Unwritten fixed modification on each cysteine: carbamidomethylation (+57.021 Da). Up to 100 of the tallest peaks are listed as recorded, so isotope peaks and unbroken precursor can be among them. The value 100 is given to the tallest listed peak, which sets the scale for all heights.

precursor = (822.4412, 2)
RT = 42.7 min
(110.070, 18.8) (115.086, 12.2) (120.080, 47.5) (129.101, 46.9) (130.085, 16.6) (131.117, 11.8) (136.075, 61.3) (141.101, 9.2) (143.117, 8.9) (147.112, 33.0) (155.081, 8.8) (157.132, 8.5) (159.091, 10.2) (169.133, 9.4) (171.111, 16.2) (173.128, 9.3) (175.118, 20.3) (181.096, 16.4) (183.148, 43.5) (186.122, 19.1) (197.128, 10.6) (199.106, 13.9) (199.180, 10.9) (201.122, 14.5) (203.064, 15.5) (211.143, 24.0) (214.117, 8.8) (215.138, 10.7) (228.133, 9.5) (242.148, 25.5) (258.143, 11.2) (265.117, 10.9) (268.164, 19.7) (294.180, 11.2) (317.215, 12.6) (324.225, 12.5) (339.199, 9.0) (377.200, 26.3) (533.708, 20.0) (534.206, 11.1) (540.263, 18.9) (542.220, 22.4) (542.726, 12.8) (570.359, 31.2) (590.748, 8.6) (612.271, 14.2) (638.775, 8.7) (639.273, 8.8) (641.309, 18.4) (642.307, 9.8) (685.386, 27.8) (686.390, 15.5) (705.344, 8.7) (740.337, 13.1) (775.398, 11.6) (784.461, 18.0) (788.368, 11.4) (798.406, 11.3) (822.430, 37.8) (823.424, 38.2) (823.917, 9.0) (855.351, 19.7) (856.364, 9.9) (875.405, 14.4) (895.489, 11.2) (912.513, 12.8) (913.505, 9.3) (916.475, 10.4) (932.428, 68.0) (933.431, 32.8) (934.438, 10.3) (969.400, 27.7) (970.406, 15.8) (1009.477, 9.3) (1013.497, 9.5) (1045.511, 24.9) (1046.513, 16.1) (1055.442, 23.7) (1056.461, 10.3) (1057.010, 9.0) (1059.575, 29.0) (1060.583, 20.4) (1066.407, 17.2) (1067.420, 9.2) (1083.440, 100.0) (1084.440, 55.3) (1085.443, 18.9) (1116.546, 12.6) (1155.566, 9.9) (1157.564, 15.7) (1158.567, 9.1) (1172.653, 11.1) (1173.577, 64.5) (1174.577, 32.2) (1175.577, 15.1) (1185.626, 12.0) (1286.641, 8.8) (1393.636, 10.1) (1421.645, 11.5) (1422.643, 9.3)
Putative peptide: SDAPTLFQVN(+0.98)GPVGLK (confidence 0.99)
PTMs: deamidation on N10 | Theoretical neutral mass: 1642.8566 Da
Fragment matches:
120.080 Imm-F
129.101 y1-H2O
822.430 parent(2+)
147.112 y1
570.359 y6
1059.575 y10
685.386 y7
1060.583 y10 iso1
784.461 y8
130.085 y1-NH3
203.064 b2
686.390 y7 iso1
912.513 y9
317.215 y3
895.489 y9-NH3
1172.653 y11

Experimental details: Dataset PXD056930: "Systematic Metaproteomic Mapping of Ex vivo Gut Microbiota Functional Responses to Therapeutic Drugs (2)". Recorded for this sample: organism: human gut metagenome; material: feces (ex vivo cultured gut microbiota). Cleavage enzyme: trypsin. Tandem mass spectra were obtained on Orbitrap Exploris 480 by means of HCD fragmentation.